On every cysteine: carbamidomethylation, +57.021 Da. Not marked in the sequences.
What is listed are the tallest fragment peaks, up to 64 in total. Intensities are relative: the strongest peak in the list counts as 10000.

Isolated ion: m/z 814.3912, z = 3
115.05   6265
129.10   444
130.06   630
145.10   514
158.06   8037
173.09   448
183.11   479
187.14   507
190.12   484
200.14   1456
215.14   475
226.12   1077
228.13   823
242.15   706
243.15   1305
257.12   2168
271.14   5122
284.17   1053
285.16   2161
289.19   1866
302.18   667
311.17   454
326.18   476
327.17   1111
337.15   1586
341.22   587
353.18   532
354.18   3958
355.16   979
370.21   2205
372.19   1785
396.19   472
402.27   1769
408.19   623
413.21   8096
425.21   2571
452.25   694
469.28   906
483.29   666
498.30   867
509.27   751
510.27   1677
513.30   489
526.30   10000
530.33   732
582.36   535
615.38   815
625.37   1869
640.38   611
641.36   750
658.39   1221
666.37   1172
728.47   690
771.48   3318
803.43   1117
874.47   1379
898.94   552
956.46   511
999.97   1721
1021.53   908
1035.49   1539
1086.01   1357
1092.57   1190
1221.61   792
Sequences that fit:
1) (+43.01)-NLTASDMTTELEAFAHRPEHK, probability 99%
Modifications: carbamylation on the N-terminus | Molecular formula: C103H161N31O36S | Source protein: Caspase-1 (CASP1, P29466) | Residues: 205-225 | Measured neutral mass: 2440.152 Da
What each peak is: 129.10 is y1-H2O, 130.06 is a1, 145.10 is TA-CO internal, 158.06 is b1, 173.09 is TA internal, 187.14 is LT-CO internal, 215.14 is LT internal, 243.15 is a2, 271.14 is b2, 284.17 is y2, 354.18 is b3-H2O, 355.16 is b3-NH3, 372.19 is b3, 396.19 is y3-NH3, 413.21 is y3, 425.21 is b4-H2O, 510.27 is y4, 666.37 is y5, 803.43 is y6, 874.47 is y7, 898.94 is y15²⁺, 956.46 is y16²⁺, 999.97 is y17²⁺, 1021.53 is y8, 1035.49 is y18²⁺, 1086.01 is y19²⁺, 1092.57 is y9, 1221.61 is y10

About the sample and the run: The sample originates from Homo sapiens. Conditions of this sample: clinical group: histologically normal; time: adult; material: monocytes; extract: basic reversed-phase peptide fractionation; method: basic reversed-phase fractionation, LTQ Orbitrap Velos; fraction: 05. Protease for the digest: trypsin. These are HCD spectra.